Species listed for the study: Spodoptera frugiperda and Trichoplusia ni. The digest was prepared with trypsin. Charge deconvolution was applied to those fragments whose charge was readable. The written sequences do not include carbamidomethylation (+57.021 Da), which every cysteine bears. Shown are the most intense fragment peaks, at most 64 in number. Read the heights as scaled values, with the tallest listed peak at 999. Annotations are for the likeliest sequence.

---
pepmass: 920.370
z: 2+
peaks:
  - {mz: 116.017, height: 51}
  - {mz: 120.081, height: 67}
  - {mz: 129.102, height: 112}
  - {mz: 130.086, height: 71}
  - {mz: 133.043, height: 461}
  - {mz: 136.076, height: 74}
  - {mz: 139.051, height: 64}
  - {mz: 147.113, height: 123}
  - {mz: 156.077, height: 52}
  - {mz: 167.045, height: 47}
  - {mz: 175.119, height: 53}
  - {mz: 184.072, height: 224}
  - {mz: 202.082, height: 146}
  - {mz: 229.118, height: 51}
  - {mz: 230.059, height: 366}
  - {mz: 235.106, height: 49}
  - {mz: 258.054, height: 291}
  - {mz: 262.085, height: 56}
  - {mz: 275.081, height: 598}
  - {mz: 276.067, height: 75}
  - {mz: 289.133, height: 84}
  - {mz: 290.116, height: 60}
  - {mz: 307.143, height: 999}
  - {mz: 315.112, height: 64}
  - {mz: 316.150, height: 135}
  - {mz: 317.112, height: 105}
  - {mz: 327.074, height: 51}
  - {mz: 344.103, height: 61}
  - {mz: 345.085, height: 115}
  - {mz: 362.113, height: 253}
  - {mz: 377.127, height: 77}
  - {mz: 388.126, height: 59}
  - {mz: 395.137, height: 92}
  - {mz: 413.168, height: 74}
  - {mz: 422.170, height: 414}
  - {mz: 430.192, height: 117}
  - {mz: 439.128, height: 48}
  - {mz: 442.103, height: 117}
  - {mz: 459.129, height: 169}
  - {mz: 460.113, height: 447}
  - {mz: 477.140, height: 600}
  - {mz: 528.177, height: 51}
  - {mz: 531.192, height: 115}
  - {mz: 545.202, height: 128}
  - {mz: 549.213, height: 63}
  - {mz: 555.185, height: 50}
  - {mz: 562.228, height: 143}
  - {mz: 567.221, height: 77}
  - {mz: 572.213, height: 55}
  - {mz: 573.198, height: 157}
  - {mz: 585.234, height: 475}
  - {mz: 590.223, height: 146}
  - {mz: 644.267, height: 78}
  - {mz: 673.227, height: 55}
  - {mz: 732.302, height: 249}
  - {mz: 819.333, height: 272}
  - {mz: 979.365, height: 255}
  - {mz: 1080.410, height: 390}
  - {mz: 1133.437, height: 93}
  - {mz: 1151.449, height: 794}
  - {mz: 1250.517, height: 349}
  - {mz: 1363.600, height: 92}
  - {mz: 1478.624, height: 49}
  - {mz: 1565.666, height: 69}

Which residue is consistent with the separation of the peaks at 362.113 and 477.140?
The interval measures 115.027 and matches aspartate (D), residue mass 115.027.

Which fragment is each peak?
147.11 y1
307.14 y2
422.17 y3
585.23 y4
732.30 y5
819.33 y6
979.37 y7
1080.41 y8
1151.45 y9
1250.52 y10
1363.60 y11
1478.62 y12
1565.67 y13
275.08 b2
362.11 b3
477.14 b4
590.22 b5
129.10 y1-H2O
130.09 y1-NH3
289.13 y2-H2O
290.12 y2-NH3
567.22 y4-H2O
1133.44 y9-H2O
258.05 b2-NH3
344.10 b3-H2O
345.09 b3-NH3
459.13 b4-H2O
460.11 b4-NH3
572.21 b5-H2O
573.20 b5-NH3
133.04 a1
562.23 a5
184.07 internal NS-H2O
202.08 internal NS
229.12 internal DL
235.11 internal SF
262.09 internal TC
276.07 internal DC
316.15 internal SDL
377.13 internal CSF-H2O
395.14 internal CSF
430.19 internal NSDL
439.13 internal YDC
120.08 imm. F
136.08 imm. Y

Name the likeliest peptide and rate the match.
{"CNSDLVATCSFYDCK": 0.99}